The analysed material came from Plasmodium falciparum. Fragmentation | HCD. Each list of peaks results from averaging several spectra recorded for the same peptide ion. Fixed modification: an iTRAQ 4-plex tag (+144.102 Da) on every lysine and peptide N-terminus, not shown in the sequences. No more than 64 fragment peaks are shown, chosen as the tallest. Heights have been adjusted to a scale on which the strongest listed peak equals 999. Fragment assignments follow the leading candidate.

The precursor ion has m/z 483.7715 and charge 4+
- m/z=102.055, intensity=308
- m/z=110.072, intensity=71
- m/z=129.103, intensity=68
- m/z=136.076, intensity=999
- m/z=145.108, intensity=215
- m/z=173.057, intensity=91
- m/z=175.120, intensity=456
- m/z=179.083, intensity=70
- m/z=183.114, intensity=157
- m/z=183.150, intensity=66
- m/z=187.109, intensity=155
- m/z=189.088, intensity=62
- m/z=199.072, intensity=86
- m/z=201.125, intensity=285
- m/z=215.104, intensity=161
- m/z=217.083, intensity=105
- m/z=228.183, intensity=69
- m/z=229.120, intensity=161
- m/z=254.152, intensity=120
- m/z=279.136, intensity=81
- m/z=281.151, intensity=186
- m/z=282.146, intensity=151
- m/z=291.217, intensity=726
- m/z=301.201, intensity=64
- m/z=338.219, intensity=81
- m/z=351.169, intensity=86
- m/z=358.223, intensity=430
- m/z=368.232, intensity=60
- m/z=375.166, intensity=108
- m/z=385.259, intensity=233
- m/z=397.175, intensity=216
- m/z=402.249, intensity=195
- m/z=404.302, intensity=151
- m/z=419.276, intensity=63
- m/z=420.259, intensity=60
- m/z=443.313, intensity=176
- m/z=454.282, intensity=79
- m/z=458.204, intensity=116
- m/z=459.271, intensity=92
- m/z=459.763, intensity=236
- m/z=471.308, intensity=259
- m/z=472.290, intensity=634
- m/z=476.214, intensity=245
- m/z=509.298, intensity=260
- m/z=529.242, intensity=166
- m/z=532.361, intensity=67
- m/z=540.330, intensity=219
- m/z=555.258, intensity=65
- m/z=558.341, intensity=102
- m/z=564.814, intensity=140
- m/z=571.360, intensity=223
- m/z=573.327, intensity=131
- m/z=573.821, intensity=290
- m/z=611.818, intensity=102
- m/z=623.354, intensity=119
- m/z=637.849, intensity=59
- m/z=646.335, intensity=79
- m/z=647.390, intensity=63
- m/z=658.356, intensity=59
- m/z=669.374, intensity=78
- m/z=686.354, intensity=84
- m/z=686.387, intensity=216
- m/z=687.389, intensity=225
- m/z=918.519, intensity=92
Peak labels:
  175.120 y1 +R
  338.219 y4(2+) +IKD
  918.519 y6 +NE
  459.763 y6(2+)
  509.298 y7(2+) +V
  573.821 y8(2+) +E
  623.354 y9(2+) +V
  301.201 b2 +VG
  358.223 b3 +G
  471.308 b4 +I
  558.341 b5 +S
  687.389 b6 +E
  564.814 y8-H2O(2+)
  540.330 b5-H2O
  669.374 b6-H2O
  443.313 a4
  102.055 E immonium
  145.108 cleaved tag
Suggested sequence: VGGISEVEVNEIKDR
Match probability: 0.99
Mods: only the fixed ones; Chemical formula: C77[13C]6H142N22[15N]2O28